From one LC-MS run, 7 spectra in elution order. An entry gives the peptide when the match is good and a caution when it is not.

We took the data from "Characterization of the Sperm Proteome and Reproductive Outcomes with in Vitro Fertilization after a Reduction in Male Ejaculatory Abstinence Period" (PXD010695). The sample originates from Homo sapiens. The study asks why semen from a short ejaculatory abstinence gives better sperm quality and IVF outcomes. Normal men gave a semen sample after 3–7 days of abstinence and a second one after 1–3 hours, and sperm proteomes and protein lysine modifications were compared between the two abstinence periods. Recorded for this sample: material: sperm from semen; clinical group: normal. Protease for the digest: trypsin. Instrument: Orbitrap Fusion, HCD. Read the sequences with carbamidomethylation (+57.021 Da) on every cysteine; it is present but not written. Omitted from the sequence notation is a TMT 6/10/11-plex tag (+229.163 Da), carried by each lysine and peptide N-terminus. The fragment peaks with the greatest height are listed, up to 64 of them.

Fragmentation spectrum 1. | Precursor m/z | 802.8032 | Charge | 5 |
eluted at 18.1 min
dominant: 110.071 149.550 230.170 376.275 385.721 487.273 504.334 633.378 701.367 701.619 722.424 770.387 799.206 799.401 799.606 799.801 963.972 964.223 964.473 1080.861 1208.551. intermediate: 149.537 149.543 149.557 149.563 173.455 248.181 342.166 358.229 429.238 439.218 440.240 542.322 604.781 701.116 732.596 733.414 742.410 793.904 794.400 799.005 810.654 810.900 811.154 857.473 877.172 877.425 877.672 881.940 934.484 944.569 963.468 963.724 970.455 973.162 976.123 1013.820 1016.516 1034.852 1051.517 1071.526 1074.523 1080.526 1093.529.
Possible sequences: {"QEPWHGEN(+0.98)AKGESGQSTNREQDLLSHEQK selected as M+2": "65%", "QEPWHGENAKGESGQSTN(+0.98)REQDLLSHEQK selected as M+2": "10%"}
Precursor neutral mass: 4008.980 Da (M+2 peak)
Assigned peaks under the best match: y1 +K = 376.275, y2 +Q = 504.334, y3 +E = 633.378, y4^2 +H = 385.721, y5 +S = 857.473, y5^2 = 429.238, y7^2 +LL = 542.322, b1 +Q = 358.229, b2 +E = 487.273, b7 = 1093.529, b8 +N(+0.98) = 1208.551, b8^2 = 604.781, parent-NH3^5 = 799.005, Imm-H = 110.071, cleaved tag = 230.170, parent-NH3^5 M+1 = 799.206, parent-NH3^5 M+2 = 799.401, parent-NH3^5 M+3 = 799.606

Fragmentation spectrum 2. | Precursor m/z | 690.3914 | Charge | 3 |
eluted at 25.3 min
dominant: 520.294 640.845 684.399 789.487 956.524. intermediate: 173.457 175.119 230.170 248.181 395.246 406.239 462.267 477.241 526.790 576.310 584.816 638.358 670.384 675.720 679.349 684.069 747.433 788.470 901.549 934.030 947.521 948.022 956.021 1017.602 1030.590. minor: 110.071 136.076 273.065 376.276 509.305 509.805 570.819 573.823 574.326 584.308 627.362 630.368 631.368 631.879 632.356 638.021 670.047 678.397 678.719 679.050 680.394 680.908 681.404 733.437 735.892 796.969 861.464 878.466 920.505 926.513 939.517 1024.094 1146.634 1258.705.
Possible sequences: not identified
Precursor neutral mass: 2068.152 Da

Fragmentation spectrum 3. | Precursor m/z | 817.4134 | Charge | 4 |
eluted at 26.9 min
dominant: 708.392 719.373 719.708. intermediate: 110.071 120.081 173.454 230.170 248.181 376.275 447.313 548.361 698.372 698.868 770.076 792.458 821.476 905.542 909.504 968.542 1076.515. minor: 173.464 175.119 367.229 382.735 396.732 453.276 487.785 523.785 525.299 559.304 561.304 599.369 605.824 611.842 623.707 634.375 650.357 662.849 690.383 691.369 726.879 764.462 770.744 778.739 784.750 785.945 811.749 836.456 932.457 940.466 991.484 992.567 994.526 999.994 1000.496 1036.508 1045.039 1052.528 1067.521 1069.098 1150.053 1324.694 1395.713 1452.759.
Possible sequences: {"HTGPGILSM(+15.99)ANAGPNTN(+0.98)GSQFFICTAK": "85%", "HTGPGILSM(+15.99)ANAGPN(+0.98)TNGSQFFICTAK": "15%"}
Localization is not certain.
Modified residues: oxidation on M9 and deamidation on N17; Formula: C136[13C]8H226N36[15N]2O44S2; Calculated monoisotopic mass: 3265.6266 Da; Backbone bonds with an ion: 17 of 26; Precursor neutral mass: 3265.624 Da
Assigned peaks under the best match: y1 +K = 376.275, y2 +A = 447.313, y3 +T = 548.361, y4 +C = 708.392, y5 +I = 821.476, y6 +F = 968.542, b1 +H = 367.229, b3 +TG = 525.299, b6 +PGI = 792.458, b6^2 = 396.732, b7 +L = 905.542, b7^2 = 453.276, b8 +S = 992.567, b10^2 +M(+15.99)A = 605.824, b11 +N = 1324.694, b11^2 = 662.849, b12 +A = 1395.713, b12^2 = 698.372, b13 +G = 1452.759, b13^2 = 726.879, b17^2 = 940.466, b20^2 +GSQ = 1076.515, b21^2 +F = 1150.053, y4-H2O = 690.383, y4-NH3 = 691.369, b8-H2O^2 = 487.785, b9-H2O^2 = 561.304, b20-H2O^2 = 1067.521, a6 = 764.462, Imm-H = 110.071, Imm-F = 120.081, cleaved tag = 230.170, b12^2 M+1 = 698.868

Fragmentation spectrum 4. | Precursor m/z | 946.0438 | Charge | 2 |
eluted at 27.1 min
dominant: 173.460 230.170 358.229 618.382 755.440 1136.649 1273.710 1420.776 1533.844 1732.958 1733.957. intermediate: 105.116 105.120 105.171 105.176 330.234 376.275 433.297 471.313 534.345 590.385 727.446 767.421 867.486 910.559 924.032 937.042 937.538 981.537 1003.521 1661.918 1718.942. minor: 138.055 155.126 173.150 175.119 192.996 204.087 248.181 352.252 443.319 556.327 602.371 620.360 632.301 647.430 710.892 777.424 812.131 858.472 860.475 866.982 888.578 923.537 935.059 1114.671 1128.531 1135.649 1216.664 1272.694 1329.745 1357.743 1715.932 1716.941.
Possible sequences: {"QLFHPEQLITGK with a sodium ion in place of a proton (+21.982 Da); the site is not settled": "85%"}
Precursor neutral mass: 1890.073 Da
Assigned peaks: y1 +K = 376.275, y2 +G = 433.297, y3 +T = 534.345, y4 +I = 647.430, y6 +QL = 888.578, y8 +PE(+21.98) = 1136.649, y9 +H = 1273.710, y10 +F = 1420.776, y10^2 = 710.892, b1 +Q = 358.229, b2 +L = 471.313, b3 +F = 618.382, b4 +H = 755.440, b6 +PE(+21.98) = 1003.521, b9 +QLI = 1357.743, a1 = 330.234, a2 = 443.319, a3 = 590.385, a4 = 727.446, a9 = 1329.745, parent-H2O^2 = 937.042, parent-NH3^2 = 937.538, cleaved tag = 230.170

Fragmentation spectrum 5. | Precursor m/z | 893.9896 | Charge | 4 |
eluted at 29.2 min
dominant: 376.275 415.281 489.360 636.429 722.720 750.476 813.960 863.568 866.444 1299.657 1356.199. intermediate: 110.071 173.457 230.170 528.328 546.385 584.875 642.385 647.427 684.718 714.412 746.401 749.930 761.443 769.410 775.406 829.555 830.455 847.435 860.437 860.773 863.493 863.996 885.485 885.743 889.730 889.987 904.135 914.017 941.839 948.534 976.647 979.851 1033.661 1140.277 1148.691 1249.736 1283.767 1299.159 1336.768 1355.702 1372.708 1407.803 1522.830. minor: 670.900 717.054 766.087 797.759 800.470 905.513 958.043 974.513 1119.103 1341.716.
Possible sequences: {"KIEPELDGSAQVTSHDASTN(+0.98)GLINFIK": "99%"}
Modified residues: deamidation on N20; Formula: C149[13C]12H261N36[15N]3O51; Calculated monoisotopic mass: 3571.9342 Da; Backbone bonds with an ion: 23 of 26; Precursor neutral mass: 3571.929 Da
Assigned peaks: y1 +K = 376.275, y2 +I = 489.360, y3 +F = 636.429, y4 +N = 750.476, y6 +LI = 976.647, y7 +G = 1033.661, y8 +N(+0.98) = 1148.691, y9 +T = 1249.736, y10 +S = 1336.768, y11 +A = 1407.803, y12 +D = 1522.830, y13^2 +H = 830.455, y24^2 = 1372.708, b3 +KIE = 829.555, b3^2 = 415.281, b5^2 +PE = 528.328, b6^2 +L = 584.875, b7 +D = 1283.767, b7^2 = 642.385, b8^2 +G = 670.900, b9^2 +S = 714.412, b10^2 +A = 749.930, b11^2 +Q = 813.960, b12^2 +V = 863.493, b13^2 +T = 914.017, b16^3 +SHD = 722.720, b17^2 +A = 1119.103, b17^3 = 746.401, b18^3 +S = 775.406, b20^3 +TN(+0.98) = 847.435, b21^2 +G = 1299.159, b21^3 = 866.444, b22^2 +L = 1355.702, b22^3 = 904.135, b23^3 +I = 941.839, b24^3 +N = 979.851, b13-NH3^2 = 905.513, b14-H2O^2 = 948.534, parent-NH3^4 = 889.730, Imm-H = 110.071, cleaved tag = 230.170, parent-NH3^4 M+1 = 889.987, b21^2 M+1 = 1299.657, b22^2 M+1 = 1356.199

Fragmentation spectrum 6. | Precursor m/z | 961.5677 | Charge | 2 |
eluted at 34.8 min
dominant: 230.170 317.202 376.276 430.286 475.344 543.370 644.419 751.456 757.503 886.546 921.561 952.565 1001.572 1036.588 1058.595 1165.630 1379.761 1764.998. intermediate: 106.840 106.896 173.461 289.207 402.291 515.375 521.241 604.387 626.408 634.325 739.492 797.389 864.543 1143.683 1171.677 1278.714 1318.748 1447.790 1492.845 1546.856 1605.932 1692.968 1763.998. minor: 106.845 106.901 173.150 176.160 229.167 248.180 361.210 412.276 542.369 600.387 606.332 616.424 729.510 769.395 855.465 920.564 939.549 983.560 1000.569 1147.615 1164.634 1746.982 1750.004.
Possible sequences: {"SILTIEDGIFEVK": "99%"}
Modified residues: only the fixed ones; Formula: C83[13C]8H150N16[15N]2O26; Calculated monoisotopic mass: 1921.1178 Da; Backbone bonds with an ion: 12 of 12; Precursor neutral mass: 1921.121 Da
Assigned peaks: y1 +K = 376.276, y2 +V = 475.344, y3 +E = 604.387, y4 +F = 751.456, y5 +I = 864.543, y6 +G = 921.561, y7 +D = 1036.588, y8 +E = 1165.630, y9 +I = 1278.714, y10 +T = 1379.761, y11 +L = 1492.845, y12 +I = 1605.932, b1 +S = 317.202, b2 +I = 430.286, b3 +L = 543.370, b4 +T = 644.419, b5 +I = 757.503, b6 +E = 886.546, b7 +D = 1001.572, b8 +G = 1058.595, b9 +I = 1171.677, b10 +F = 1318.748, b11 +E = 1447.790, b12 +V = 1546.856, y8-H2O = 1147.615, b2-H2O = 412.276, b4-H2O = 626.408, b5-H2O = 739.492, b7-H2O = 983.560, a1 = 289.207, a2 = 402.291, a3 = 515.375, a4 = 616.424, a5 = 729.510, a9 = 1143.683, parent-H2O^2 = 952.565, cleaved tag = 230.170

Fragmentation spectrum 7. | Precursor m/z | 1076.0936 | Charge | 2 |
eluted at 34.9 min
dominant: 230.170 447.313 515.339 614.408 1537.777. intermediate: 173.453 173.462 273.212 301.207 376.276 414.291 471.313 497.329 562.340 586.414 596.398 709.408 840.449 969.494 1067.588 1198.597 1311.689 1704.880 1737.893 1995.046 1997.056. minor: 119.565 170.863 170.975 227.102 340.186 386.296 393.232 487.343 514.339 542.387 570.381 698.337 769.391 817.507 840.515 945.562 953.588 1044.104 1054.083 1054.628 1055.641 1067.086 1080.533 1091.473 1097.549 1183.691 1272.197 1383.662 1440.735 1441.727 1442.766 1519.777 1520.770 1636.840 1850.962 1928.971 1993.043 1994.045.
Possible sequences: {"ALTVPELTQQ(+0.98)MFDAK": "95%", "ALTVPELTQ(+0.98)QMFDAK": "5%"}
Localization is not certain.
Modified residues: deamidation on Q10; Formula: C91[13C]8H161N19[15N]2O29S; Calculated monoisotopic mass: 2150.1699 Da; Backbone bonds with an ion: 14 of 14; Precursor neutral mass: 2150.173 Da
Assigned peaks under the best match: y1 +K = 376.276, y2 +A = 447.313, y3 +D = 562.340, y4 +F = 709.408, y5 +M = 840.449, y6 +Q(+0.98) = 969.494, y7 +Q = 1097.549, y8 +T = 1198.597, y9 +L = 1311.689, y10 +E = 1440.735, y11 +P = 1537.777, y11^2 = 769.391, y12 +V = 1636.840, y13 +T = 1737.893, y14 +L = 1850.962, b1 +A = 301.207, b2 +L = 414.291, b3 +T = 515.339, b4 +V = 614.408, b7 +PEL = 953.588, b8 +T = 1054.628, b11 +QQ(+0.98)M = 1442.766, b13 +FD = 1704.880, y7-NH3 = 1080.533, y11-H2O = 1519.777, b3-H2O = 497.329, b4-H2O = 596.398, a1 = 273.212, a2 = 386.296, a3 = 487.343, a4 = 586.414, parent-H2O^2 = 1067.086, parent-NH3^2 = 1067.588, internal-PE = 227.102, internal-PEL = 340.186, internal-PELTQQ(+0.98) = 698.337, cleaved tag = 230.170, y10 M+1 = 1441.727, y11-H2O M+1 = 1520.770